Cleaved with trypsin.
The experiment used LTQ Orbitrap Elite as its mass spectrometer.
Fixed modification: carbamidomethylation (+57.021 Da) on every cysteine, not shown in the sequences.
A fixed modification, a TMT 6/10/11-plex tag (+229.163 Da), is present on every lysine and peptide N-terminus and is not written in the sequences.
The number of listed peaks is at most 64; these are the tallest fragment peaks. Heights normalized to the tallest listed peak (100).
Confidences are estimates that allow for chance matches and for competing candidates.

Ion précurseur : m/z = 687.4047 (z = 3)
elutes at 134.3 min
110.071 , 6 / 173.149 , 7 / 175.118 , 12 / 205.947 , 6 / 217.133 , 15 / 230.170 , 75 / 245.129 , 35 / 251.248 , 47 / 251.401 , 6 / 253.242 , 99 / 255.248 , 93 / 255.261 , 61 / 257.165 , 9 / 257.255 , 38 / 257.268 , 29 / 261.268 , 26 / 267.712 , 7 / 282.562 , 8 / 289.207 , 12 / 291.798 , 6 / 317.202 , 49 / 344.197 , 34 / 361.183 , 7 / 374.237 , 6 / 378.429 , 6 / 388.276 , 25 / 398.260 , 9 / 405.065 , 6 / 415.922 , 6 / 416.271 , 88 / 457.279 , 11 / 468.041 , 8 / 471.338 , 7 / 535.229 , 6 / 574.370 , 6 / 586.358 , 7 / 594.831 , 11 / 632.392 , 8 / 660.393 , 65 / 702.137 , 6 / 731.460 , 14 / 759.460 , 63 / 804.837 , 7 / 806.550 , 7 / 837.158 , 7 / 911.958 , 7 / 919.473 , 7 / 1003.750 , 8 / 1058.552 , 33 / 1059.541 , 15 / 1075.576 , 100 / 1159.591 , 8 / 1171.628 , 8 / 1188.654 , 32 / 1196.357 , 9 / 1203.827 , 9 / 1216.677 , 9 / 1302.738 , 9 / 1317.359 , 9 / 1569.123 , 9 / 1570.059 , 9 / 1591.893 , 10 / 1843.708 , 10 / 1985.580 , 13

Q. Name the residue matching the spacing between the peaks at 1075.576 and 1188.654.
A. With a residue mass of 113.084, leucine or isoleucine (L/I) matches the gap of 113.078.

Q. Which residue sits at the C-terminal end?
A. Arginine, written R.

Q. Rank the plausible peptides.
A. SVPFVIIPMKEGER
Match confidence: near certain
Next best: none in contention

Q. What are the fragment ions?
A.
- y1, 175.118
- y3, 361.183
- y7, 1075.576
- y8, 1188.654
- y8^2, 594.831
- b1, 317.202
- b2, 416.271
- b4, 660.393
- b5, 759.460
- y7-NH3, 1058.552
- y8-NH3, 1171.628
- b2-H2O, 398.260
- a1, 289.207
- a2, 388.276
- a4, 632.392
- a5, 731.460
- VPF internal, 344.197
- PFVI internal, 457.279
- PMK internal, 586.358
- cleaved tag, 230.170

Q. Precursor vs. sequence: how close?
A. The m/z should be 687.4041 in theory, so the error is +0.8 ppm.